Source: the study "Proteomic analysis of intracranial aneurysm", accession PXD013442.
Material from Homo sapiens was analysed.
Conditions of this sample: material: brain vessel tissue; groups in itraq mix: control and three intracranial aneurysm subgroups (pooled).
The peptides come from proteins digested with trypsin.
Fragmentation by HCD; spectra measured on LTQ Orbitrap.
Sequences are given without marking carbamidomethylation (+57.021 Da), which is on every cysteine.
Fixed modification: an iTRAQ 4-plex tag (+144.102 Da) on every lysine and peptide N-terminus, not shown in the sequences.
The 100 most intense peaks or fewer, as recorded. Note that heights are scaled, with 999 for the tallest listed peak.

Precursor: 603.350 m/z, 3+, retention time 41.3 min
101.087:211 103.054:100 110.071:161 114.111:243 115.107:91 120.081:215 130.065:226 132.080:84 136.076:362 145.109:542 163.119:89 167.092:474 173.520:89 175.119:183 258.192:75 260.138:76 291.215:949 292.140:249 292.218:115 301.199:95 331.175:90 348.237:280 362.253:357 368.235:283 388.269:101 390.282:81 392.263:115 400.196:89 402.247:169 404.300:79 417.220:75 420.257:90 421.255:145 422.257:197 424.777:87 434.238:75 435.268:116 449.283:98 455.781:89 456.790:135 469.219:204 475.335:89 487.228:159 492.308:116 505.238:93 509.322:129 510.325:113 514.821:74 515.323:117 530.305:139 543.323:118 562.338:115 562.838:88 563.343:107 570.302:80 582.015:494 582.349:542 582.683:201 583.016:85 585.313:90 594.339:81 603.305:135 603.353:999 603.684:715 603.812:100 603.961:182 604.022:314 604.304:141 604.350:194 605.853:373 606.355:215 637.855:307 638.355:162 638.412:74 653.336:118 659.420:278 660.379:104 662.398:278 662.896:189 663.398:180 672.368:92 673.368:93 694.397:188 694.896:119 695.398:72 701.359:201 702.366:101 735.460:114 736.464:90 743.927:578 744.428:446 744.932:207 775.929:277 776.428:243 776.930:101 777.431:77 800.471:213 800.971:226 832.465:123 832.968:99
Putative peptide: IYISGM(ox)APRPSLAK
Posterior probability: 0.99
Calculated mass: 1807.0270 Da | Matched intensity: 59% | Cleavages seen: 10 of 13 | Source protein: Vitronectin (VTN, P04004) | Protein positions: 354-367 | Measured neutral mass: 1807.028 Da
Marked peaks: 114.111 (reporter); 115.107 (reporter); 136.076 (immonium Y); 145.109 (tag ion); 258.192 (b1); 291.215 (y1); 292.218 (y1 13C); 362.253 (y2); 421.255 (b2); 456.790 (y7++); 475.335 (y3); 492.308 (y8++); 562.338 (y10-CH4SO++); 562.838 (y10-CH4SO++ 13C); 563.343 (y10-CH4SO++ 13C2); 582.015 (precursor-CH4SO+++); 582.349 (precursor-CH4SO+++ 13C); 582.683 (precursor-CH4SO+++ 13C2); 583.016 (precursor-CH4SO+++ 13C3); 594.339 (y10++); 603.353 (precursor+++); 603.684 (precursor+++ 13C); 604.022 (precursor+++ 13C2); 605.853 (y11-CH4SO++); 606.355 (y11-CH4SO++ 13C); 637.855 (y11++); 638.355 (y11++ 13C); 659.420 (y5); 660.379 (b5-H2O); 662.398 (y12-CH4SO++); 662.896 (y12-CH4SO++ 13C); 663.398 (y12-CH4SO++ 13C2); 694.397 (y12++); 694.896 (y12++ 13C); 695.398 (y12++ 13C2); 743.927 (y13-CH4SO++); 744.428 (y13-CH4SO++ 13C); 744.932 (y13-CH4SO++ 13C2); 775.929 (y13++); 776.428 (y13++ 13C); 776.930 (y13++ 13C2); 777.431 (y13++ 13C3); 832.465 (b7-CH4SO)